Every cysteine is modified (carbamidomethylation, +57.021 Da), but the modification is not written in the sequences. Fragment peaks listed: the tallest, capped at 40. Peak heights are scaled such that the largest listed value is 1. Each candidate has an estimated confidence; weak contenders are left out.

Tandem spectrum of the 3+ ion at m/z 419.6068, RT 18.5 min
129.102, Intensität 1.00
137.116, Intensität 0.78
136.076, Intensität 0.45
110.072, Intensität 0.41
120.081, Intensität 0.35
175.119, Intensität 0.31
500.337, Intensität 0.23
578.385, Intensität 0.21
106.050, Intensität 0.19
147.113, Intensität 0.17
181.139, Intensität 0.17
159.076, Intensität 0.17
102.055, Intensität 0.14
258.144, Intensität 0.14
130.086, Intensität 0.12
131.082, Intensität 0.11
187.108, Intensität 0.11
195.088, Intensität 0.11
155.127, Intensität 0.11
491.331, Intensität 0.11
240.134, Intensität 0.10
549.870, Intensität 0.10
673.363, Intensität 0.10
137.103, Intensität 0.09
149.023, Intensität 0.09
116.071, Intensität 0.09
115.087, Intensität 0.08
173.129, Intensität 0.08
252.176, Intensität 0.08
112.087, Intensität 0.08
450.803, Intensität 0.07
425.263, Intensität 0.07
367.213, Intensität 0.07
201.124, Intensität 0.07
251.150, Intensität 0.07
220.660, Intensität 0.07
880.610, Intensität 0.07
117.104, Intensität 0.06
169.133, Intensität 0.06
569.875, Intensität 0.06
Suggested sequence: TGVVKRLVKEK
Posterior probability: 0.99
Molecular formula: C56H105N17O15
Theoretical neutral mass: 1255.7976 Da
Precursor error: +0.8 ppm
Share of listed intensity explained: 39%
Bonds covered: 6 of 10
Taxon: Homo sapiens
Annotated peaks:
129.10,y1-H2O+
500.34,y8++
578.39,y10++
147.11,y1+
159.08,b2+
102.06,Imm-E
258.14,b3+
130.09,y1-NH3+
131.08,a2+
491.33,b9++
240.13,b3-H2O+
549.87,y9++
112.09,Imm-R-NH3
450.80,y7++

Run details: The sample derives from Homo sapiens. The protease here was trypsin. Fragmentation mode: HCD.